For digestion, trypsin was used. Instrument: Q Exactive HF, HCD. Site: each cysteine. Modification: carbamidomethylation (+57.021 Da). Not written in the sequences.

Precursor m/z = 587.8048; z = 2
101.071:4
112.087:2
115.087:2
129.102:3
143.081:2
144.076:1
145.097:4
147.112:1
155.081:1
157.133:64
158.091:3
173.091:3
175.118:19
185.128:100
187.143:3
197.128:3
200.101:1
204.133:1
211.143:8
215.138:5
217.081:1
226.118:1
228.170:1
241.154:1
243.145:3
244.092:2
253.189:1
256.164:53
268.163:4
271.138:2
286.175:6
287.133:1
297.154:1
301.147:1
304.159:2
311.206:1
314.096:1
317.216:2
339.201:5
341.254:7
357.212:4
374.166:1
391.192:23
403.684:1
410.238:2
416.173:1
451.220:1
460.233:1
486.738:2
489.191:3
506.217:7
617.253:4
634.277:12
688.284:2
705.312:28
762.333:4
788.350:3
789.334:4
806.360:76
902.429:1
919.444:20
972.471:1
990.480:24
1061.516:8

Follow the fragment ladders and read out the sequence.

The precursor has m/z 587.8048 and charge 2+, which gives a neutral mass of 1173.595 Da.

y series, C-terminal residue first, counted from water plus a proton (19.018):
y1 175.118: +156.100 = R
y2 304.159: +129.041 = E
y3 391.192: +87.033 = S
y4 506.217: +115.025 = D
y5 634.277: +128.060 = Q
y6 705.312: +71.035 = A
y7 806.360: +101.048 = T
y8 919.444: +113.084 = L/I
y9 990.480: +71.036 = A
y10 1061.516: +71.036 = A
How far from the last y ion to MH+? 113.09 = L/I

b series from the N-terminal end, starting value H+ (1.007):
b2 185.128: +184.121 = perhaps A + L/I (order unknown)
b3 256.164: +71.036 = A

LAAITAQDSER is the matched peptide, and its calculated mass is 1173.599 Da. The steps do not tell L from I, so the letters chosen there are not shown by the ladders.

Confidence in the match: 0.99
Ions assigned: 101.071 is immonium Q; 112.087 is immonium R-NH3; 115.087 is internal AA-CO; 143.081 is internal AA; 145.097 is internal TA-CO; 155.081 is internal TA-H2O; 157.133 is a_2; 158.091 is y_1-NH3; 173.091 is internal TA; 175.118 is y_1; 185.128 is b_2; 187.143 is internal IT-CO; 197.128 is internal IT-H2O; 200.101 is internal AQ; 215.138 is internal IT; 217.081 is internal SE; 228.170 is a_3; 244.092 is internal QD; 256.164 is b_3; 268.163 is internal AIT-H2O; 286.175 is internal AIT; 287.133 is y_2-NH3; 301.147 is internal TAQ; 304.159 is y_2; 357.212 is internal AAIT; 374.166 is y_3-NH3; 391.192 is y_3; 403.684 is y_7 2+; 416.173 is internal TAQD; 451.220 is y_8-H2O 2+; 486.738 is y_9-H2O 2+; 489.191 is y_4-NH3; 506.217 is y_4; 617.253 is y_5-NH3; 634.277 is y_5; 688.284 is y_6-NH3; 705.312 is y_6; 788.350 is y_7-H2O; 789.334 is y_7-NH3; 806.360 is y_7; 919.444 is y_8; 972.471 is y_9-H2O; 990.480 is y_9; 1061.516 is y_10